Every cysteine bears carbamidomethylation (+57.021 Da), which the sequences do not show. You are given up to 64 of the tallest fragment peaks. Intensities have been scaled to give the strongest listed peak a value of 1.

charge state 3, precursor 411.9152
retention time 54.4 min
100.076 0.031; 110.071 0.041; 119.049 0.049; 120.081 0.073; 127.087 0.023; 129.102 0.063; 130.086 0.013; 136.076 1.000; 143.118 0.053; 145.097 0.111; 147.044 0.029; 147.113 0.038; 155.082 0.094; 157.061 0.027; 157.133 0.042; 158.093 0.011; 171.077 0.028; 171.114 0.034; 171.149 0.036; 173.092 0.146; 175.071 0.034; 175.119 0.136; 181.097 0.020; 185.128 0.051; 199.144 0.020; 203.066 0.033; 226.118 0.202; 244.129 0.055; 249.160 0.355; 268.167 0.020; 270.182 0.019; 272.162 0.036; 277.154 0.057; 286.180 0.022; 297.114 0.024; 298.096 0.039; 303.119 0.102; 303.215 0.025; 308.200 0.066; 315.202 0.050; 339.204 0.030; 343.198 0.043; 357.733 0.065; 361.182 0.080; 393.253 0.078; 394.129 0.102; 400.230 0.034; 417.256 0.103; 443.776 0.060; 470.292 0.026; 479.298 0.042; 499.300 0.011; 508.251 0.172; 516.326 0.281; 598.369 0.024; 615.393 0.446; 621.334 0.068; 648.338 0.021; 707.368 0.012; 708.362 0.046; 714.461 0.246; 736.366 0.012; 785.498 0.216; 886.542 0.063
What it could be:
* YLATAVVVNKR (99%)
Modified residues: none
Formula: C56H96N16O15
Theoretical neutral mass: 1232.7241 Da
Precursor mass error: -0.3 ppm
Share of listed intensity explained: 77%
Backbone bonds with an ion: 9 of 10
Fragment ions: imm Y 136.076, int. AV-CO 143.118, int. AT-CO 145.097, int. AT-H2O 155.082, int. LA-CO 157.133, y1-NH3 158.093, int. AV 171.114, int. VV-CO 171.149, int. AT 173.092, y1 175.119, int. LA 185.128, int. VV 199.144, int. ATA-H2O 226.118, int. ATA 244.129, a2 249.160, int. AVV 270.182, int. TAV 272.162, b2 277.154, y2 303.215, y5²⁺ 308.200, int. ATAV 343.198, y6²⁺ 357.733, y7²⁺ 393.253, y3-NH3 400.230, y3 417.256, y8²⁺ 443.776, y9-H2O²⁺ 470.292, y9²⁺ 479.298, y4-NH3 499.300, y4 516.326, y5-NH3 598.369, y5 615.393, y6 714.461, y7 785.498, y8 886.542

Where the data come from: The proteins had been digested by trypsin. Data acquired on Q Exactive.